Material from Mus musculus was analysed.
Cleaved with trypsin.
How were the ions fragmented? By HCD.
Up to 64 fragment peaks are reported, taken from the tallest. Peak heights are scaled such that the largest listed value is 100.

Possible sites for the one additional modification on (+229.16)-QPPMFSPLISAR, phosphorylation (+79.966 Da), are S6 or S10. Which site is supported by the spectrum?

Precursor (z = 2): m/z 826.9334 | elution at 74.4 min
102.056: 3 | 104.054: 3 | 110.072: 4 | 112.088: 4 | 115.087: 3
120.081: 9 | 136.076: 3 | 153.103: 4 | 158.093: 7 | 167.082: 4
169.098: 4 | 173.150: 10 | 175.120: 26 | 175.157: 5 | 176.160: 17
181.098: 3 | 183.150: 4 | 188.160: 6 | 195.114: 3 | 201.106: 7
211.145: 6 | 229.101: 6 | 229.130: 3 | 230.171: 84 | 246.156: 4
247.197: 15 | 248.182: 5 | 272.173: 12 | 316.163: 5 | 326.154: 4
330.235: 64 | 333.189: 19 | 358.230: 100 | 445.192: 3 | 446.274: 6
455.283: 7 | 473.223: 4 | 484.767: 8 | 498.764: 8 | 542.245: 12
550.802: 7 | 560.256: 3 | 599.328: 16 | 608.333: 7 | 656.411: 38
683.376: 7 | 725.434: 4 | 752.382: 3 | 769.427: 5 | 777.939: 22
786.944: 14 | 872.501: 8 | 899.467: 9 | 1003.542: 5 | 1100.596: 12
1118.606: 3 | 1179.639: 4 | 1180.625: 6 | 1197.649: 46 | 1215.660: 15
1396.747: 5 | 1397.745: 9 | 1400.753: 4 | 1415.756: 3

A modification at S6 accounts for y3 at 333.189, y4 at 446.274 and y6 at 656.411, whereas one at S10 does not. Site: S6. Peptide: (+229.16)-QPPMFS(+79.97)PLISAR.

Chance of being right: 0.99
Identified fragments: 104.054 imm(M), 112.088 imm(R-NH3), 120.081 imm(F), 158.093 y1-NH3, 175.120 y1, 183.150 internal PL-CO, 195.114 internal PP, 201.106 internal PM-CO, 211.145 internal PL, 229.101 internal PM, 229.130 y2-NH3, 230.171 cleaved tag, 246.156 y2, 316.163 y3-NH3, 326.154 internal PPM, 330.235 a1, 333.189 y3, 358.230 b1, 446.274 y4, 455.283 b2, 473.223 internal PPMF, 550.802 y10-H3PO4++, 599.328 y11-H3PO4++, 656.411 y6, 683.376 b4, 725.434 y7-H3PO4, 777.939 precursor-H3PO4++, 872.501 y8-H3PO4, 899.467 b6-H3PO4, 1003.542 y9-H3PO4, 1100.596 y10-H3PO4, 1197.649 y11-H3PO4